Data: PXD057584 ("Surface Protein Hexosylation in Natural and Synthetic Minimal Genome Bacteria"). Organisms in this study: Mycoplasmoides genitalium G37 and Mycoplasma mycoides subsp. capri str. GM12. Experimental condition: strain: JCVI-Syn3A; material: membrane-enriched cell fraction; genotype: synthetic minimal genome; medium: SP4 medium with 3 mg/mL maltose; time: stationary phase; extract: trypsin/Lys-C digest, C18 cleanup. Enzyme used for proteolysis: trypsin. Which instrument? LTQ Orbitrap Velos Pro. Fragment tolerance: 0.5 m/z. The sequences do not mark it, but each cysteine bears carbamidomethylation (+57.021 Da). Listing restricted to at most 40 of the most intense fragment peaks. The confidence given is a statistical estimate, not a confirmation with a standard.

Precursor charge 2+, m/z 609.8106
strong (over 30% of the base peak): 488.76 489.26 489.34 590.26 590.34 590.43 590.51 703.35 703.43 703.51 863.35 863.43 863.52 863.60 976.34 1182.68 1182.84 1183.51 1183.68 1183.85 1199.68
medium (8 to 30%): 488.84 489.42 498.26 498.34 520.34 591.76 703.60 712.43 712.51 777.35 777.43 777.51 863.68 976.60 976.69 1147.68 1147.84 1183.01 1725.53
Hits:
- ELLCLTNNNK (confidence 0.90)
Modifications: only the fixed ones; Calculated mass: 1217.6074 Da; Precursor mass error: -0.6 ppm; Explained intensity: 26%; Bond coverage: 5 of 9; From protein: Phenylalanine--tRNA ligase beta subunit (pheT, Q6MT18); Protein positions: 302-311; Measured neutral mass: 1217.607 Da; Order not shown by the fragments: E1-L2, N7-K10
Matched peaks: 488.76 y8^2, 489.26 y4, 498.26 b4-18, 590.34 y5, 703.43 y6, 712.51 b6-18, 863.52 y7, 976.34 y8